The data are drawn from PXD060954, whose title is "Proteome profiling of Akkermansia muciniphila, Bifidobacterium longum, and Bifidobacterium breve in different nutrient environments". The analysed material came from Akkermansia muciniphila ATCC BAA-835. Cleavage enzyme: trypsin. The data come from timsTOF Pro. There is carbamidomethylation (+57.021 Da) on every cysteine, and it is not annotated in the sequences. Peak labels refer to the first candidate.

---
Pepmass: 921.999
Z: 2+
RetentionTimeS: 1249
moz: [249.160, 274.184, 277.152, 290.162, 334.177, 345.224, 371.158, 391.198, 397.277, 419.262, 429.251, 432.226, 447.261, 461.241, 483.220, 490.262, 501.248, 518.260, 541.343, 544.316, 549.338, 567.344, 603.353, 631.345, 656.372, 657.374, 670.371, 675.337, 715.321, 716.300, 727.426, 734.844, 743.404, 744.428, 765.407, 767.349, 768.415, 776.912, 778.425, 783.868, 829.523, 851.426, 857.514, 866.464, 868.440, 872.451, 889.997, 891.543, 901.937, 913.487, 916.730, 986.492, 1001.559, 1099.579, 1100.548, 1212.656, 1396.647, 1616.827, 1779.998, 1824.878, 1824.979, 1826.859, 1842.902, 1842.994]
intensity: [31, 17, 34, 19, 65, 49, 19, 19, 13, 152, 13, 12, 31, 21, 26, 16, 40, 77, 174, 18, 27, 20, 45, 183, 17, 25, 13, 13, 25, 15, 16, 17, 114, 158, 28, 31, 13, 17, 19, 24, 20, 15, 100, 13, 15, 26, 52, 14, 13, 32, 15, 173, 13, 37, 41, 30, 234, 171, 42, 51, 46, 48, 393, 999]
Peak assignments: {"274.184": "y2", "345.224": "y3", "541.343": "y5", "656.372": "y6", "743.404": "y7", "872.451": "y8", "986.492": "y9", "1099.579": "y10", "1212.656": "y11", "765.407": "y14++", "1616.827": "y15", "461.241": "b4", "518.260": "b5", "631.345": "b6", "744.428": "b7", "857.514": "b8", "603.353": "a6", "829.523": "a8", "889.997": "precursor-CH4SO++", "913.487": "precursor-NH3++", "1842.994": "precursor", "397.277": "int GLLI"}
Possible peptides:
1. LLSM[Oxidation]GLLINESDPVAVR	0.99
Modifications: oxidation on M4 | Elemental formula: C80H139N21O26S | Source protein: Iron-sulfur cluster carrier protein (Amuc_2037, B2UP76) | Location: 181-197 | Neutral mass: 1841.983 Da | Order not fixed by the main ion series: P13-V14, V16-R17